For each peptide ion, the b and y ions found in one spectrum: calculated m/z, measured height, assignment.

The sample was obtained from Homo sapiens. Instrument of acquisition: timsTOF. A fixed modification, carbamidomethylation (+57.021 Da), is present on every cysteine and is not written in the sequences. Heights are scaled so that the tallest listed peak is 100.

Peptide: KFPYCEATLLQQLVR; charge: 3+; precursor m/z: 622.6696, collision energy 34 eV
#1 (274.187; 44) (y2)
#2 (373.223; 77) (b3)
#3 (387.271; 39) (y3)
#4 (515.330; 49) (y4)
#5 (536.287; 8) (b4)
#6 (612.310; 51) (b10++)
#7 (643.389; 100) (y5)
#8 (696.317; 42) (b5)
#9 (756.473; 45) (y6)
#10 (825.360; 41) (b6)
#11 (869.453; 51) (y14++)
#12 (869.557; 19) (y7)
#13 (970.604; 26) (y8)
#14 (997.445; 20) (b8)
#15 (1041.641; 23) (y9)
#16 (1110.529; 7) (b9)
#17 (1223.613; 24) (b10)

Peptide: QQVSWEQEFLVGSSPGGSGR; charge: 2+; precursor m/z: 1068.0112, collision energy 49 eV
#1 (530.268; 81) (y6)
#2 (629.304; 59) (b5)
#3 (704.332; 29) (y8)
#4 (761.354; 100) (y9)
#5 (860.422; 81) (y10)
#6 (973.506; 78) (y11)
#7 (1015.448; 91) (b8)
#8 (1120.575; 49) (y12)
#9 (1249.617; 71) (y13)
#10 (1377.676; 71) (y14)

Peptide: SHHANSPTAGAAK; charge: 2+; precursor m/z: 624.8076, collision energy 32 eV
#1 (346.208; 79) (y4)
#2 (362.157; 87) (b3)
#3 (417.246; 53) (y5)
#4 (433.194; 100) (b4)
#5 (518.293; 32) (y6)
#6 (547.237; 47) (b5)
#7 (615.346; 47) (y7)
#8 (634.269; 48) (b6)
#9 (702.378; 66) (y8)
#10 (816.421; 30) (y9)
#11 (832.370; 38) (b8)
#12 (887.458; 69) (y10)
#13 (1024.517; 49) (y11)
#14 (1031.465; 72) (b11)

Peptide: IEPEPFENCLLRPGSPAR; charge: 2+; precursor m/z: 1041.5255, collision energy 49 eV
#1 (430.241; 64) (y4)
#2 (584.315; 100) (y6)
#3 (842.393; 19) (b7)
#4 (956.436; 33) (b8)
#5 (1613.822; 51) (y14)

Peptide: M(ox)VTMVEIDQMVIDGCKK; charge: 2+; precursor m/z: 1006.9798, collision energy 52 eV
#1 (275.208; 100) (y2)
#2 (348.159; 31) (b3)
#3 (492.260; 86) (y4)
#4 (578.268; 36) (b5)
#5 (607.287; 81) (y5)
#6 (707.310; 17) (b6)
#7 (720.371; 27) (y6)
#8 (819.439; 24) (y7)
#9 (820.394; 38) (b7)
#10 (935.421; 38) (b8)
#11 (950.480; 17) (y8)
#12 (1078.538; 54) (y9)
#13 (1193.565; 29) (y10)
#14 (1306.649; 28) (y11)
#15 (1435.692; 42) (y12)

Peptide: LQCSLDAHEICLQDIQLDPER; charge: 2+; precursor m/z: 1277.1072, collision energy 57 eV
#1 (304.162; 61) (y2)
#2 (401.214; 74) (y3)
#3 (489.213; 29) (b4)
#4 (717.324; 48) (b6)
#5 (788.361; 29) (b7)
#6 (925.420; 17) (b8)
#7 (985.495; 39) (y8)
#8 (1054.462; 100) (b9)

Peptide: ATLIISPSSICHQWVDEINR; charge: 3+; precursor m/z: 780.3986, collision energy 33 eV
#1 (399.260; 32) (b4)
#2 (598.794; 32) (y9++)
#3 (599.376; 55) (b6)
#4 (745.384; 100) (y6)
#5 (870.493; 59) (b9)
#6 (870.910; 56) (y14++)
#7 (914.426; 25) (y15++)
#8 (931.463; 19) (y7)
#9 (970.968; 47) (y16++)
#10 (1027.510; 38) (y17++)
#11 (1059.522; 12) (y8)
#12 (1196.581; 14) (y9)
#13 (1356.611; 13) (y10)

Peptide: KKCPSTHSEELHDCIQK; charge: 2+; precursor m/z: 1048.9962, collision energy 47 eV
#1 (417.228; 48) (b3)
#2 (548.286; 59) (y4)
#3 (702.360; 84) (b6)
#4 (800.372; 100) (y6)
#5 (1042.499; 19) (y8)
#6 (1055.494; 67) (b9)
#7 (1258.573; 21) (y10)
#8 (1297.620; 100) (b11)

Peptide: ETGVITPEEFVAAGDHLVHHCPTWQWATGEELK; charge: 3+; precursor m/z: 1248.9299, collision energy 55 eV
#1 (500.271; 35) (b5)
#2 (575.304; 100) (y5)
#3 (601.319; 52) (b6)
#4 (676.351; 40) (y6)
#5 (827.415; 35) (b8)
#6 (1172.550; 79) (y19++)
#7 (1249.592; 62) (b23++)
#8 (1623.259; 83) (y28++)

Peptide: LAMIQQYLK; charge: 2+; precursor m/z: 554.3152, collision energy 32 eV
#1 (260.197; 100) (y2)
#2 (316.169; 49) (b3)
#3 (685.370; 26) (b6)
#4 (792.461; 49) (y6)
#5 (923.502; 51) (y7)
#6 (994.539; 62) (y8)